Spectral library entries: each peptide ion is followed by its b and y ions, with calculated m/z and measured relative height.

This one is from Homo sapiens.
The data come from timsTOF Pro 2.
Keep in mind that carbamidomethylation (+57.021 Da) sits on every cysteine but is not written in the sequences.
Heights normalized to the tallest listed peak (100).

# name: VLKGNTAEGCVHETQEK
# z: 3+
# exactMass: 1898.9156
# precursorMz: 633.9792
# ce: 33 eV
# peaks
[386.185,19] = y6(2+)
[404.214,25] = y3
[505.262,100] = y4
[515.735,41] = y8(2+)
[544.245,29] = y9(2+)
[608.767,70] = y10(2+)
[634.304,56] = y5
[644.285,9] = y11(2+)
[684.404,8] = b7
[694.809,9] = y12(2+)
[771.363,16] = y6
[780.341,24] = y14(2+)
[844.389,29] = y15(2+)
[870.432,16] = y7
[870.468,50] = b9
[1030.462,16] = y8
[1030.499,7] = b10
[1087.484,34] = y9
[1287.563,19] = y11
//

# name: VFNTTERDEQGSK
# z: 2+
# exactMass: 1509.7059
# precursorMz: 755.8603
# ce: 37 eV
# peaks
[291.166,100] = y3
[419.225,83] = y4
[548.267,76] = y5
[948.438,59] = y8
[1220.554,49] = b10
[1364.608,68] = b12
//

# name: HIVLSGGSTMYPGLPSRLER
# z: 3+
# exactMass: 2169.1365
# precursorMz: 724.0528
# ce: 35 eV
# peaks
[251.150,100] = b2
[304.162,39] = y2
[350.219,22] = b3
[379.219,69] = y6(2+)
[463.303,69] = b4
[492.253,83] = b10(2+)
[512.799,50] = y9(2+)
[573.347,10] = y4
[594.330,52] = y10(2+)
[664.378,10] = b7
[710.374,34] = y12(2+)
[751.410,11] = b8
[753.890,24] = y13(2+)
[757.432,53] = y6
[810.912,23] = y15(2+)
[852.457,34] = b9
[854.428,44] = y16(2+)
[870.516,22] = y7
[910.970,91] = y17(2+)
[933.998,50] = b18(2+)
[960.504,100] = y18(2+)
[1017.046,32] = y19(2+)
[1024.590,50] = y9
[1146.561,9] = b11
[1243.614,24] = b12
[1300.635,21] = b13
//